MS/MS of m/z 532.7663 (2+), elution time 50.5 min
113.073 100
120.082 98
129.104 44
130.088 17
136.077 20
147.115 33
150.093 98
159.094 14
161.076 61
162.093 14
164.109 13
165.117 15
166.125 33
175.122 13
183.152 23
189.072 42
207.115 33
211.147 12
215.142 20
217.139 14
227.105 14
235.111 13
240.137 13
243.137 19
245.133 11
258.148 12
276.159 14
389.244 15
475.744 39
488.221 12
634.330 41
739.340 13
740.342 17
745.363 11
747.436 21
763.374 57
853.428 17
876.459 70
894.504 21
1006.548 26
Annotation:
mz,ion
147.115,y1 +K
276.159,y2 +E
389.244,y3 +L
634.330,y5 +NM
763.374,y6 +E
876.459,y7 +L
189.072,b2 +GM
129.104,y1-H2O
130.088,y1-NH3
258.148,y2-H2O
745.363,y6-H2O
161.076,a2
488.221,internal MLEN
Rank 1: GMLENMLEK (very high, 99%)
Mods: none
Calculated mass: 1063.5042 Da
Precursor error: +13.0 ppm
Bonds covered: 6 of 8
Measured neutral mass: 1063.518 Da
Residues the ladder does not order: G1-M2, N5-M6

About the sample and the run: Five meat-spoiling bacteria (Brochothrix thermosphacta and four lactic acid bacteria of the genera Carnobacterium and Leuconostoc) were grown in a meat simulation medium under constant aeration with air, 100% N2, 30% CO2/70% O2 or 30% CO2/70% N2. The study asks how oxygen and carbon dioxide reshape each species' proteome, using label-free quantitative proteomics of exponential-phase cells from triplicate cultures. Peptides were produced with trypsin as the protease. Instrument used: Q Exactive HF-X. Fragmentation used: HCD.